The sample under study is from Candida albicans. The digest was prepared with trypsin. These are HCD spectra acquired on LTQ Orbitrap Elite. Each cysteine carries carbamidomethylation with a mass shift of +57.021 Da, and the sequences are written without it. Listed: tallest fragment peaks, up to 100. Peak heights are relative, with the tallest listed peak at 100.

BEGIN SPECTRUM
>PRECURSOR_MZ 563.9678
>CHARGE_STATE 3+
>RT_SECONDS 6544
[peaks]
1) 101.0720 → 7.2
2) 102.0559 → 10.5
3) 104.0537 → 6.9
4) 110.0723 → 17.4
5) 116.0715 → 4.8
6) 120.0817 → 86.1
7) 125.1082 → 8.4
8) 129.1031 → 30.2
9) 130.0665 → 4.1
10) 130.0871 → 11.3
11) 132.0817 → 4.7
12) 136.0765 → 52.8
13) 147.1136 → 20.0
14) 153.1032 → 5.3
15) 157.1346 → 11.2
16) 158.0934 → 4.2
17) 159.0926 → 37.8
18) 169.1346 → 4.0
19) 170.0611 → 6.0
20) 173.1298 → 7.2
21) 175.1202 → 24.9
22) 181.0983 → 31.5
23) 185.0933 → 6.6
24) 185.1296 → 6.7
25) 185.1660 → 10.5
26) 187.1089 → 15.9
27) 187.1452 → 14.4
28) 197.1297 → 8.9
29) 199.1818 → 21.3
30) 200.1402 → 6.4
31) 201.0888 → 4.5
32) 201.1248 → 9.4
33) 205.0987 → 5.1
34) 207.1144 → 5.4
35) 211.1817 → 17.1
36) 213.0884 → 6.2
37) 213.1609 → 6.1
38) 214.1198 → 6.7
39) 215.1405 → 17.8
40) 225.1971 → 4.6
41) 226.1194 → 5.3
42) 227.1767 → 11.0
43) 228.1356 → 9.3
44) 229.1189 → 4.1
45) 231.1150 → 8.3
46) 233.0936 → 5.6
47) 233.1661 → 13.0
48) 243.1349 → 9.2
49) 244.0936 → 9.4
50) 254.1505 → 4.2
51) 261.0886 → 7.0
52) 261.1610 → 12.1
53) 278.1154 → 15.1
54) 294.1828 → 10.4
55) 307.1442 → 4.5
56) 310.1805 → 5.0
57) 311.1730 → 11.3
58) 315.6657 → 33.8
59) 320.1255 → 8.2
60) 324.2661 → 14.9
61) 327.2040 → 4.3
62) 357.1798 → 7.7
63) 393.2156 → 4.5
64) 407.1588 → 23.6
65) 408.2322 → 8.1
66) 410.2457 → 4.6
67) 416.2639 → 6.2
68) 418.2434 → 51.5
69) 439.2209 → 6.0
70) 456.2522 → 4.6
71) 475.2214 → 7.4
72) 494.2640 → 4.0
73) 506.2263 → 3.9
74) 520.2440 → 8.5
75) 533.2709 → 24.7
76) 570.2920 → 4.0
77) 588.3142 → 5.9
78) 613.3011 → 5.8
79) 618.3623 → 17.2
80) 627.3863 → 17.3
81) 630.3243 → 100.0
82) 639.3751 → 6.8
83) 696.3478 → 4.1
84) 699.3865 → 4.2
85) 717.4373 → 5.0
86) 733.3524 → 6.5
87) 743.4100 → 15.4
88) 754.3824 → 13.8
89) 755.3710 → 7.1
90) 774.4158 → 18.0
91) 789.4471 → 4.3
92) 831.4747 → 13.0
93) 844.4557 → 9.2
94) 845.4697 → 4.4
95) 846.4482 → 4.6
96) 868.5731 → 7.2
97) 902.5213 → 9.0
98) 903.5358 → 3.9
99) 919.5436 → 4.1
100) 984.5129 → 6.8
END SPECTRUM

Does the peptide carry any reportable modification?
No modification to report.

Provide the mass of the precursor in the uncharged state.
Mass (neutral) 1688.882 Da, computed as (m/z − 1.00728) × 3.

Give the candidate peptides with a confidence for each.
  YNEIVNLTLPDGSVR, probability 0.99

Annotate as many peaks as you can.
mz,ion
175.1202,y1
418.2434,y4
533.2709,y5
630.3243,y6
315.6657,y6++
743.4100,y7
844.4557,y8
278.1154,b2
407.1588,b3
520.2440,b4
733.3524,b6
846.4482,b7
158.0934,y1-NH3
613.3011,y6-NH3
261.0886,b2-NH3
327.2040,int IVN
357.1798,int NEI
102.0559,immonium E
136.0765,immonium Y